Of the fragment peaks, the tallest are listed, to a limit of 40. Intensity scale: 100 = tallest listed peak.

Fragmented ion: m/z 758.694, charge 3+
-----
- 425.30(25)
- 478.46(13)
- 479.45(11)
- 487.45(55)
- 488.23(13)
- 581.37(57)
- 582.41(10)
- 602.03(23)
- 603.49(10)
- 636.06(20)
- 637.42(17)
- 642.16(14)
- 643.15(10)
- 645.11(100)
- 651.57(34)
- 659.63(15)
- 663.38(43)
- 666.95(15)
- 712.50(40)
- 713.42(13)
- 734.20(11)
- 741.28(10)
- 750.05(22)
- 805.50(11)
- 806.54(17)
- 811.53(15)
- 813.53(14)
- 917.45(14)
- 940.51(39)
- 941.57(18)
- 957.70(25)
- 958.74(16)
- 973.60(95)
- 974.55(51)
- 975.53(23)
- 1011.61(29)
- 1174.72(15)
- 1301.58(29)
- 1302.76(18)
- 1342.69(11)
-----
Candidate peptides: {"AHGAFDQATMGDVPNVGLM(+15.99)AQK": "60%"}
Observed mass: 2273.060 Da
Labelled peaks: 487.45 -> y9++; 581.37 -> b6-H2O+; 582.41 -> b6-H2O+ 13C; 602.03 -> b12++; 651.57 -> b13++; 663.38 -> y6+; 806.54 -> b16++; 973.60 -> y9+; 974.55 -> y9+ 13C; 1301.58 -> b13+; 1302.76 -> b13+ 13C

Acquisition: Sample origin: Cutibacterium granulosum DSM 20700. Protein digestion was performed with trypsin. Note that the data were acquired on Orbitrap Fusion Lumos with CID fragmentation. Fragment masses are of low resolution, good to about 0.5 m/z.